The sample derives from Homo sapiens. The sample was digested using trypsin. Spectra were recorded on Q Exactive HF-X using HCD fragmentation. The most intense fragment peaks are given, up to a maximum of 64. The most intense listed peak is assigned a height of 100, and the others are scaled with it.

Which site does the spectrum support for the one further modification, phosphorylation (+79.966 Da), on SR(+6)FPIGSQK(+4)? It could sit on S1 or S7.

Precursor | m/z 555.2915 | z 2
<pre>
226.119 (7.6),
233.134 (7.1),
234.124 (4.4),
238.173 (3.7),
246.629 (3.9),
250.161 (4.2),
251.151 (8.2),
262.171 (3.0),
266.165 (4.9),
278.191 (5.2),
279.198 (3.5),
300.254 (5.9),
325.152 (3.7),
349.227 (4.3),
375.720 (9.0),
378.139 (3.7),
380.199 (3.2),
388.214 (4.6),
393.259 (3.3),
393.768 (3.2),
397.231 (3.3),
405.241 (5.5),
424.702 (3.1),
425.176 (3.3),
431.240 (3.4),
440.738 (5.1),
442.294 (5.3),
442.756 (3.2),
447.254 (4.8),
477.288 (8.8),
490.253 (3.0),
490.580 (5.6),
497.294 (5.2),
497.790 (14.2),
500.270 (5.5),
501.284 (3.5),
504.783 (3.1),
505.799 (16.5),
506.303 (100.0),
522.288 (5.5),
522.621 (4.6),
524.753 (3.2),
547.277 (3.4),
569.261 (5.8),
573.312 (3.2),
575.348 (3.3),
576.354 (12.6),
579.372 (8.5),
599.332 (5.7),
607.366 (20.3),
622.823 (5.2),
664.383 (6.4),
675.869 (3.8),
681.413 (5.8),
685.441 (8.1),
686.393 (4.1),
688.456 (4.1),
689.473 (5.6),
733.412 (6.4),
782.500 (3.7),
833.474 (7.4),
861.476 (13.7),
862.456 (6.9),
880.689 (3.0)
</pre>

Ion evidence (b(2) at 250.161, b(5) at 607.366 and b(6) at 664.383) fits S7, not S1. Site: S7. Peptide: SR(+6)FPIGS(ph)QK(+4).

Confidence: confident
Peak labels:
279.198  y(2)
250.161  b(2)
397.231  b(3)
607.366  b(5)
664.383  b(6)
262.171  y(2)-NH3
405.241  y(4)-H3PO4
233.134  b(2)-NH3
380.199  b(3)-NH3
733.412  b(7)-H3PO4
861.476  b(8)-H3PO4
431.240  b(8)-H3PO4++
579.372  a(5)
506.303  precursor-H3PO4++